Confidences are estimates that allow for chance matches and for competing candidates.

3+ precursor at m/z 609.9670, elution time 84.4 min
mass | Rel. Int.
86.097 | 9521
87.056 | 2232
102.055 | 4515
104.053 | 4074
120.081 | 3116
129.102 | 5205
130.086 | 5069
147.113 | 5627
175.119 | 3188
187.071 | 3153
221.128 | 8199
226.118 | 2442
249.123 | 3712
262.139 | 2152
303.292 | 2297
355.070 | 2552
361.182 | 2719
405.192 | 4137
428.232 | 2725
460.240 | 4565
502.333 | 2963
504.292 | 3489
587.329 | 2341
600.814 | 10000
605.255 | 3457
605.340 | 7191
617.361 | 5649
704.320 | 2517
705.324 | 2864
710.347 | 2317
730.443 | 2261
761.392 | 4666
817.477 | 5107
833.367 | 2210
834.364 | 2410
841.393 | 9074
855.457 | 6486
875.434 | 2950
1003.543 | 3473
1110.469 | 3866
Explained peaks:
m/z 86.097: Imm-L/I
m/z 102.055: Imm-E
m/z 120.081: Imm-F
m/z 129.102: y1-H2O
m/z 130.086: y1-NH3
m/z 147.113: y1
m/z 262.139: y2
m/z 405.192: y6 2+
m/z 504.292: b4
m/z 587.329: b5-H2O
m/z 605.340: b5
m/z 710.347: b12 2+
m/z 841.393: b14 2+
m/z 1110.469: y9
Sequence: RFTVTIGEDDREFDK, probability 0.99
Monoisotopic mass: 1826.8799 Da
Precursor error: -0.4 ppm
Share of listed intensity explained: 41%
Source protein: Zinc finger CCCH domain-containing protein 18 (Zc3h18, Q0P678)
Position in protein: 325-339
Measured neutral mass: 1826.879 Da
Order not shown by the fragments: R1-V4, G7-D9, D10-E12
Apparently also in the isolation window: KNEEMEVMEVEDEGR, charge 3, m/z 608.60; its peaks: y1 175.119, y3 361.182, y5 605.255, y6 704.320, y7 833.367

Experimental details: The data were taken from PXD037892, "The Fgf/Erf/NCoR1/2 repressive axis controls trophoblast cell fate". Biological source: Mus musculus. Recorded for this sample: strain: TSGFP trophoblast stem cell line; material: trophoblast stem cells; genotype: Tbl1x-3xFlag overexpression; treatment: PD0325901; dose: 3 µM; extract: anti-FLAG co-immunoprecipitation of nuclear extract, on-bead digest; method: Q Exactive HF. Digestion protease: trypsin. The experiment used HCD for fragmentation.